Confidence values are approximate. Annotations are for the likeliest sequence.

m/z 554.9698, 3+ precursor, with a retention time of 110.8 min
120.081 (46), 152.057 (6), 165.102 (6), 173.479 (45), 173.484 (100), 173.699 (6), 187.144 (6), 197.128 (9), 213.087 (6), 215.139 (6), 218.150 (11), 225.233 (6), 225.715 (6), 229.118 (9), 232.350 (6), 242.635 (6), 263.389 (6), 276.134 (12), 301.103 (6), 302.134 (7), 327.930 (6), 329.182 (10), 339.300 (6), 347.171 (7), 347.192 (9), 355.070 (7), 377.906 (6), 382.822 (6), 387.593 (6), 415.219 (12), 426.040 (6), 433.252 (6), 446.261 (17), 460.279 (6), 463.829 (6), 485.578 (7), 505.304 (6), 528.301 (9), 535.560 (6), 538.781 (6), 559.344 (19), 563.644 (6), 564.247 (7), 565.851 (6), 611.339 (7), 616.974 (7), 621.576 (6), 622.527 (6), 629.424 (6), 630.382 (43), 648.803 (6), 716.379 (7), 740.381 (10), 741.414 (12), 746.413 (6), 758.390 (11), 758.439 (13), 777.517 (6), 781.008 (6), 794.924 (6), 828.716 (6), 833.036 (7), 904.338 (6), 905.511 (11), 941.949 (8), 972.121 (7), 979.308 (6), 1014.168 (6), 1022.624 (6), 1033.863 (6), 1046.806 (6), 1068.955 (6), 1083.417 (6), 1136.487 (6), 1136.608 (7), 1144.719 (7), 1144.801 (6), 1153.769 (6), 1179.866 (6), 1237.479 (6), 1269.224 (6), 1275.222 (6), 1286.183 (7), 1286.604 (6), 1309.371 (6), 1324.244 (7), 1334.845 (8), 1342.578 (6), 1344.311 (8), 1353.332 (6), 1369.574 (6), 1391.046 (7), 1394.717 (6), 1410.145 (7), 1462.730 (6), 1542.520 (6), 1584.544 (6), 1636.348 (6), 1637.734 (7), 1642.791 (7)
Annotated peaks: 120.08: F immonium, 187.14: a2, 197.13: b2-H2O, 215.14: b2, 218.15: y2, 302.13: internal TEA, 329.18: y3-H2O, 347.17: internal FQA, 347.19: y3, 415.22: b4, 446.26: y4, 528.30: b5, 559.34: y5, 611.34: b6-H2O, 630.38: y6, 740.38: b7-H2O, 741.41: y7-NH3, 758.39: b7, 758.44: y7, 905.51: y8
Match: LTEALTEFQAIVEAK, 99%
Precursor error: -0.0 ppm | Matched intensity: 30% | Organism: Chlamydomonas reinhardtii

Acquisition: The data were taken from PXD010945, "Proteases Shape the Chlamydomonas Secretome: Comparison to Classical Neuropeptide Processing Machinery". The sample was obtained from Chlamydomonas reinhardtii. The digest was prepared with trypsin. Fragmentation was carried out by HCD, with Orbitrap Fusion as the instrument.